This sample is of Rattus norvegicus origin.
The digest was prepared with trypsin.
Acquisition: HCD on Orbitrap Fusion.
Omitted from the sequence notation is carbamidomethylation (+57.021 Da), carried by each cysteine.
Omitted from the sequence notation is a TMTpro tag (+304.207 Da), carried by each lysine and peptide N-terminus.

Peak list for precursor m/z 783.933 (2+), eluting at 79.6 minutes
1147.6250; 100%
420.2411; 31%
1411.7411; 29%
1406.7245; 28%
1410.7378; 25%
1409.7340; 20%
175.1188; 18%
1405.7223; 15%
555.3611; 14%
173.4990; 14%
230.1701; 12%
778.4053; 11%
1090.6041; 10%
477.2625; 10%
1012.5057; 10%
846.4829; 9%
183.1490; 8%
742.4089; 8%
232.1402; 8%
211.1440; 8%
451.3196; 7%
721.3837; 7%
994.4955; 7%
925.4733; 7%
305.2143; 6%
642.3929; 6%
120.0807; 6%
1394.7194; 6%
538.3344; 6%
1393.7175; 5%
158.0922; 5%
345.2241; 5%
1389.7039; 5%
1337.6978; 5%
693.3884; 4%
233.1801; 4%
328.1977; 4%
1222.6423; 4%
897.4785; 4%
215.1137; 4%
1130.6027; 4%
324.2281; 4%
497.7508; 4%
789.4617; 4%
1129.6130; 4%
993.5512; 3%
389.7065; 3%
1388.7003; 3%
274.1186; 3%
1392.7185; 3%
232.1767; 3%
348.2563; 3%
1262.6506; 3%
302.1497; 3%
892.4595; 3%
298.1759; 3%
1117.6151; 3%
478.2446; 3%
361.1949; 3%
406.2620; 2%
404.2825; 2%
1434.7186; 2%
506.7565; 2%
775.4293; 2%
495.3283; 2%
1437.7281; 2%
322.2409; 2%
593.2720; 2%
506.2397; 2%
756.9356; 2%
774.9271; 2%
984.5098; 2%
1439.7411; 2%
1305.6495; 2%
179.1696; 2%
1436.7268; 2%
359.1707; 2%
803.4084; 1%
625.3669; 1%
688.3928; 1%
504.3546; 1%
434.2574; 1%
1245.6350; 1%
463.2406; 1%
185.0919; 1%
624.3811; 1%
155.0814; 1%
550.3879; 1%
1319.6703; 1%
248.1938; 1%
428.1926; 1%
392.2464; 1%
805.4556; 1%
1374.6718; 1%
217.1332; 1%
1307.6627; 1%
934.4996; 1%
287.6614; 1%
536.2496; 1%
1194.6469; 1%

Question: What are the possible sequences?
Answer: {"DGPFGFSPIIGR": "almost certain"}

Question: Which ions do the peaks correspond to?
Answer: 120.08 = immonium F, 155.08 = GP internal, 158.09 = y1-NH3, 175.12 = y1, 183.15 = PI-CO internal, 185.09 = SP internal, 211.14 = PI internal, 215.11 = y2-NH3, 232.14 = y2, 298.18 = SPI internal, 302.15 = GPF internal, 305.21 = tag ion, 324.23 = PII internal, 328.20 = y3-NH3, 345.22 = y3, 359.17 = GPFG internal, 392.25 = a1, 420.24 = b1, 477.26 = b2, 536.25 = PFGFS internal, 538.33 = y5-NH3, 555.36 = y5, 624.38 = y6-H2O, 625.37 = y6-NH3, 642.39 = y6, 693.39 = a4, 721.38 = b4, 774.93 = p-H2O^2+, 775.43 = p-H2O^2+ isotope, 778.41 = b5, 789.46 = y7, 846.48 = y8, 897.48 = a6, 925.47 = b6, 984.51 = a7, 993.55 = y9, 994.50 = b7-H2O, 1012.51 = b7, 1090.60 = y10, 1129.61 = y11-H2O, 1130.60 = y11-NH3, 1147.63 = y11, 1194.65 = a9, 1222.64 = b9

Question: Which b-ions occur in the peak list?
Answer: b1, b2, b4, b5, b6, b7 and b9.

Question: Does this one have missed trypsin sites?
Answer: None.

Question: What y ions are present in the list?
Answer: y1, y2, y3, y5, y6, y7, y8, y9, y10 and y11.

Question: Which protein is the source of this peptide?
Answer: Neuropilin and tolloid-like protein 1 (Neto1, D4AAD6), residues 105 to 116.